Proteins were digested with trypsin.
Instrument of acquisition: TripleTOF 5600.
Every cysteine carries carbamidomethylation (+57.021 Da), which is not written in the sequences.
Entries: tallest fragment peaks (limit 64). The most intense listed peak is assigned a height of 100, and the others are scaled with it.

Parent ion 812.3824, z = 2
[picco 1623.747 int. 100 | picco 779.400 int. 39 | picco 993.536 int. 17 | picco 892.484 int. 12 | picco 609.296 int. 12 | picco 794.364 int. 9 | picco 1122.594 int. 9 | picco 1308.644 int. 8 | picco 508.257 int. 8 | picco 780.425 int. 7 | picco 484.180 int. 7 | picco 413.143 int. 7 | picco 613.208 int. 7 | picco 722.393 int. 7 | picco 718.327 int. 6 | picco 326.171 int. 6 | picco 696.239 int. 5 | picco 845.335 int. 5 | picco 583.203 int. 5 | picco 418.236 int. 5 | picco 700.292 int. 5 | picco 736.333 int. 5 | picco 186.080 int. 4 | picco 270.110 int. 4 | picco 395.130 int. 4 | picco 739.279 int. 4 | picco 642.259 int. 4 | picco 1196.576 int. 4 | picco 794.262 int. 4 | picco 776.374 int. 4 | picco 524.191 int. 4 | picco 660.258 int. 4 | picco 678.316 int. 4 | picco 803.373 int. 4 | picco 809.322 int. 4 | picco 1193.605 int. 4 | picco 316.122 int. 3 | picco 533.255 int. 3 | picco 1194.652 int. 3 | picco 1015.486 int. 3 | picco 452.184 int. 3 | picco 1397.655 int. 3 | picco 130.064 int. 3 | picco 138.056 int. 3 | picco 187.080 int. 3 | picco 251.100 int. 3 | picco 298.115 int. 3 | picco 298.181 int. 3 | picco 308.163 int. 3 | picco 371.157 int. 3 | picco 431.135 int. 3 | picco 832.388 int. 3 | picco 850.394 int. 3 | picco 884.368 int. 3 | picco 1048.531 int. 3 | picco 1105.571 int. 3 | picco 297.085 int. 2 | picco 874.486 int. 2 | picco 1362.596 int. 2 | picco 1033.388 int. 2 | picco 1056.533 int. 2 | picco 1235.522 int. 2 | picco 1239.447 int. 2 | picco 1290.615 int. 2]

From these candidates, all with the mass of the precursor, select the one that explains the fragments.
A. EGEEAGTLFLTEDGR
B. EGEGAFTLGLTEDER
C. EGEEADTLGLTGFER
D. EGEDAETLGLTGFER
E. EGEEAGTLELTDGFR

EGEDAETLGLTGFER (D).

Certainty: 0.99
Marked peaks:
1623.747 precursor
779.400 y7
993.536 y9
892.484 y8
609.296 y5
1122.594 y10
1308.644 y12
508.257 y4
613.208 b6-18
722.393 y6
803.373 precursor-18^2
1193.605 y11
431.135 b4
884.368 b9-18
1105.571 y10-17
874.486 y8-18
1290.615 y12-18